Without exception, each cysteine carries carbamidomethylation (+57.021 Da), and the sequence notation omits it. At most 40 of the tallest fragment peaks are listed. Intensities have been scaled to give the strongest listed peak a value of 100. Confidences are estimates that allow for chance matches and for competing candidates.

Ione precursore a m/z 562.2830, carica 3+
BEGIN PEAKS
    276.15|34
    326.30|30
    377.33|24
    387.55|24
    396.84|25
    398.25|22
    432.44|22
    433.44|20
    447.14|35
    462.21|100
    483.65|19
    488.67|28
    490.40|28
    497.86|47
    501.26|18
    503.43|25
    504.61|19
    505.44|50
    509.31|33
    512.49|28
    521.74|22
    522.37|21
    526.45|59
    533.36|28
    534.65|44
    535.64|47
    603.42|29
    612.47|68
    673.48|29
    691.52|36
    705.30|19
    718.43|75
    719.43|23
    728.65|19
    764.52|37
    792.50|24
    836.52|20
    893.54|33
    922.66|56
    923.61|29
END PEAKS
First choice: M(+15.99)HIGVPLETQTGETR - secure
Modified residues: oxidation on M1
Error: +1.3 ppm
Share of listed intensity explained: 42%
Backbone bonds with an ion: 7 of 14
Observed mass: 1683.827 Da
Order not shown by the fragments: M1-I3, G4-P6, Q10-T11, G12-E13, T14-R15
Assigned peaks: 276.15 [y_2], 326.30 [b_6^2+], 396.84 [y_7^2+], 398.25 [b_3], 447.14 [b_8^2+], 462.21 [y_4], 497.86 [b_9^2+], 603.42 [b_11-18^2+], 612.47 [b_11^2+], 673.48 [y_6-18], 691.52 [y_6], 705.30 [b_13^2+], 764.52 [b_7], 792.50 [y_7], 893.54 [b_8]

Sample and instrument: The enzyme used for digestion was trypsin. MS2 resolution: low (0.5 m/z tolerance).